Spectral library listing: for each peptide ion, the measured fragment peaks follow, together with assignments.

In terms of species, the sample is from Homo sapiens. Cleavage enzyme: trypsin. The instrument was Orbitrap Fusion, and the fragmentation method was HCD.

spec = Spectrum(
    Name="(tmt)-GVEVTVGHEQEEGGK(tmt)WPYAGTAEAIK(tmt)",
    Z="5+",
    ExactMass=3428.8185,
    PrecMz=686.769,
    Mz=[102.055, 110.071, 120.081, 157.133, 159.091, 173.092, 173.451, 173.461, 201.087, 212.103, 230.170, 233.128, 245.183, 248.180, 261.123, 272.123, 332.160, 376.275, 433.296, 463.306, 472.219, 472.308, 489.360, 490.788, 504.788, 515.303, 519.271, 560.397, 569.309, 576.391, 614.368, 633.336, 656.360, 659.685, 660.021, 665.357, 665.690, 667.110, 671.116, 671.367, 671.616, 674.855, 675.102, 679.422, 682.048, 683.357, 684.692, 685.031, 689.439, 697.859, 704.449, 715.417, 717.380, 718.387, 721.711, 727.381, 727.717, 760.476, 762.378, 790.892, 791.482, 803.916, 804.918, 805.090, 805.422, 808.747, 814.091, 814.418, 814.488, 814.757, 819.400, 836.419, 838.100, 842.440, 857.109, 863.448, 871.510, 876.116, 881.793, 884.791, 890.792, 891.128, 908.468, 909.456, 914.471, 918.546, 951.480, 952.479, 957.483, 957.821, 975.832, 981.495, 998.027, 998.531, 1003.539, 1008.566, 1009.569, 1037.542, 1045.529, 1091.071],
    int=[41, 129, 34, 51, 127, 62, 59, 351, 95, 63, 139, 119, 59, 77, 66, 35, 53, 1000, 46, 86, 45, 47, 693, 70, 104, 46, 33, 511, 190, 50, 60, 131, 37, 46, 107, 72, 376, 59, 49, 85, 167, 77, 57, 70, 44, 41, 35, 73, 318, 193, 39, 69, 59, 161, 79, 75, 584, 79, 112, 78, 67, 32, 41, 43, 154, 37, 33, 159, 34, 268, 34, 64, 199, 41, 143, 40, 212, 65, 44, 165, 36, 99, 32, 59, 49, 35, 48, 67, 40, 105, 36, 65, 69, 98, 65, 33, 42, 44, 40, 83],
    ion=["E immonium", "H immonium", "", "", "W immonium", "TA internal", "", "", "AE internal", "", "tag ion", "PY-CO internal", "y2++", "", "PY internal", "AEA internal", "PYA internal", "y1", "", "", "", "GGK(tmt) internal", "y2", "", "b8++", "b3", "", "y3", "b9++", "", "b4", "b10++", "", "", "", "", "b15+++", "", "", "", "", "", "", "", "", "", "", "", "y4", "b11++", "", "b5", "", "y11++", "", "", "b16+++", "y5", "b12++", "b13++", "", "", "", "", "", "", "", "b18+++", "b6", "b18+++ iso1", "b14++", "", "b19+++", "", "b20+++", "", "b7", "", "", "", "b21+++", "b21+++ iso1", "", "", "b22+++", "y7", "", "", "b23+++", "b23+++ iso1", "", "", "b15++", "b15++ iso1", "", "b8", "b8 iso1", "", "", "b16++"]
)
Confidence: confident

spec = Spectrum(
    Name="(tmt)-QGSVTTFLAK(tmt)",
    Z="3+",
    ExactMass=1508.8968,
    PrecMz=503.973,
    Mz=[110.071, 120.081, 136.076, 157.133, 167.081, 173.460, 185.092, 221.128, 228.134, 230.170, 233.165, 237.647, 242.639, 248.181, 249.123, 251.644, 261.159, 286.155, 287.181, 292.173, 301.178, 342.697, 351.703, 358.229, 371.208, 372.191, 375.273, 376.275, 384.216, 393.221, 415.251, 430.744, 433.297, 438.736, 441.215, 443.753, 446.311, 447.312, 474.288, 484.272, 489.360, 502.282, 514.295, 534.346, 557.273, 559.395, 560.397, 562.823, 563.073, 569.571, 570.073, 573.356, 583.340, 593.351, 601.351, 618.378, 630.367, 652.424, 658.366, 662.410, 674.406, 684.388, 702.399, 707.468, 741.407, 748.367, 749.367, 759.419, 767.426, 775.451, 785.436, 803.447, 808.514, 906.492, 922.520, 932.505, 950.515],
    int=[26, 534, 12, 15, 32, 31, 37, 48, 16, 94, 53, 13, 14, 43, 20, 20, 18, 15, 16, 20, 12, 67, 24, 26, 10, 12, 11, 427, 133, 118, 27, 10, 97, 11, 12, 56, 22, 1000, 16, 51, 17, 208, 20, 19, 19, 14, 431, 13, 16, 13, 14, 49, 23, 16, 262, 23, 26, 17, 18, 13, 14, 132, 154, 120, 20, 10, 11, 57, 27, 34, 325, 275, 38, 14, 44, 51, 135],
    ion=["", "F immonium", "", "", "", "", "", "TF-CO internal", "", "tag ion", "FL-CO internal", "", "", "", "TF internal", "", "FL internal", "", "", "", "", "", "", "b1", "", "", "", "y1", "", "", "b2", "", "", "", "", "", "", "y2", "a3", "b3-H2O", "", "b3", "", "", "", "", "y3", "", "", "", "", "a4", "b4-H2O", "", "b4", "", "", "", "", "", "a5", "b5-H2O", "b5", "y4", "", "", "", "", "", "a6", "b6-H2O", "b6", "y5", "", "a7", "b7-H2O", "b7"]
)
Confidence: confident

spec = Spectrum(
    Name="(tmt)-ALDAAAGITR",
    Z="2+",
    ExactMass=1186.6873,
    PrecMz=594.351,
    Mz=[110.071, 112.087, 114.507, 114.842, 115.086, 116.070, 136.076, 144.077, 148.586, 148.593, 148.711, 158.092, 171.113, 173.150, 173.460, 175.119, 175.156, 176.160, 186.153, 188.160, 215.139, 229.167, 230.170, 241.129, 248.181, 259.140, 273.212, 276.167, 301.207, 336.200, 371.718, 372.222, 376.276, 386.297, 400.230, 414.292, 429.246, 431.319, 432.303, 442.229, 446.271, 447.313, 457.333, 463.308, 499.251, 500.282, 507.295, 514.262, 517.308, 528.317, 529.318, 560.399, 563.333, 572.336, 573.388, 576.834, 582.316, 585.346, 586.378, 586.840, 588.349, 600.356, 614.316, 617.368, 628.388, 631.438, 641.373, 643.401, 659.384, 671.393, 742.430, 756.400, 757.392, 761.380, 770.383, 770.886, 774.411, 781.427, 798.449, 799.452, 812.938, 812.966, 813.478, 827.498, 862.947, 873.424, 884.544, 887.496, 912.537, 958.533, 969.564, 995.578, 1012.544, 1013.572, 1015.554, 1029.569, 1030.569, 1032.579, 1033.578, 1061.575],
    int=[88, 38, 20, 16, 23, 17, 22, 48, 25, 18, 20, 81, 24, 39, 132, 448, 19, 24, 25, 28, 27, 21, 490, 25, 170, 252, 145, 54, 321, 55, 61, 65, 90, 51, 54, 166, 47, 21, 16, 17, 49, 112, 29, 23, 18, 28, 45, 27, 57, 31, 821, 36, 22, 108, 114, 21, 16, 169, 62, 29, 91, 179, 49, 17, 53, 19, 22, 26, 1000, 353, 227, 18, 24, 21, 48, 53, 303, 25, 31, 807, 20, 20, 45, 28, 17, 44, 39, 350, 280, 258, 27, 32, 54, 132, 95, 251, 741, 621, 793, 20],
    ion=["", "R-NH3 immonium", "", "", "", "", "", "", "", "", "", "y1-NH3", "GI internal", "", "", "y1", "", "", "", "", "IT internal", "", "tag ion", "", "", "y2-NH3", "a1", "y2", "b1", "", "", "y3-NH3", "", "a2", "", "b2", "y4-NH3", "", "", "", "y4", "", "", "", "", "y5-NH3", "", "", "y5", "", "b3", "", "", "", "", "", "", "p-H2O++", "", "", "y6", "b4", "", "", "", "", "y7-H2O", "a5", "y7", "b5", "b6", "y8-H2O", "y8-NH3", "", "", "", "y8", "", "", "b7", "", "", "", "", "", "", "a8", "y9", "b8", "", "", "b9-H2O", "", "", "", "", "", "", "", ""]
)
Confidence: confident

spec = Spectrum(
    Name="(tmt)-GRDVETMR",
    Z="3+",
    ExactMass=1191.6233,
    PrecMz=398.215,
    Mz=[102.055, 104.053, 110.071, 112.087, 113.071, 115.087, 116.071, 158.092, 173.460, 175.119, 187.108, 201.138, 213.087, 217.130, 218.134, 221.103, 222.150, 230.170, 231.155, 235.158, 236.142, 243.671, 246.127, 248.181, 249.098, 250.139, 259.197, 273.212, 276.671, 279.663, 285.676, 287.191, 289.133, 304.218, 306.159, 329.198, 338.965, 345.197, 354.961, 362.906, 363.180, 363.745, 365.203, 365.230, 367.230, 376.275, 379.721, 382.955, 383.540, 387.256, 393.719, 400.966, 401.269, 407.207, 415.249, 417.758, 418.253, 422.230, 424.292, 426.225, 426.266, 426.725, 430.244, 434.217, 435.237, 439.279, 444.242, 453.248, 465.295, 465.764, 466.295, 469.307, 481.806, 482.238, 495.765, 504.289, 509.313, 510.751, 517.324, 517.760, 517.824, 518.239, 518.324, 518.757, 532.325, 536.249, 541.293, 547.301, 548.774, 635.318, 640.362, 645.301, 750.347, 769.403, 875.515, 877.517, 879.516, 881.536, 882.416, 883.530],
    int=[153, 222, 875, 233, 67, 155, 133, 248, 428, 1000, 80, 65, 64, 75, 93, 166, 166, 833, 98, 73, 69, 344, 86, 619, 306, 56, 62, 62, 57, 357, 120, 159, 147, 142, 152, 114, 144, 173, 84, 199, 61, 121, 92, 70, 104, 361, 140, 292, 96, 93, 416, 78, 129, 596, 94, 118, 126, 91, 147, 85, 154, 94, 287, 172, 100, 67, 269, 66, 60, 68, 78, 87, 118, 87, 64, 79, 80, 101, 379, 126, 465, 294, 605, 338, 56, 560, 723, 146, 81, 359, 177, 60, 155, 65, 98, 123, 133, 149, 63, 168],
    ion=["E immonium", "M immonium", "", "R-NH3 immonium", "", "", "", "y1-NH3", "", "y1", "", "", "", "", "", "", "b2++", "tag ion", "", "", "", "", "", "", "", "", "a1", "", "", "b3++", "", "b1", "y2-NH3", "", "y2", "b4++", "", "", "", "", "", "", "", "", "", "", "", "", "", "", "b5++", "", "", "y3", "", "", "", "", "", "", "b2-NH3", "", "", "", "b6-H2O++", "", "b6++", "", "", "", "", "", "", "", "", "", "", "", "", "", "", "y4-H2O", "", "", "", "y4", "b3-NH3", "", "", "y5", "b4-NH3", "", "y6", "b5-NH3", "", "", "", "", "", ""]
)
Confidence: confident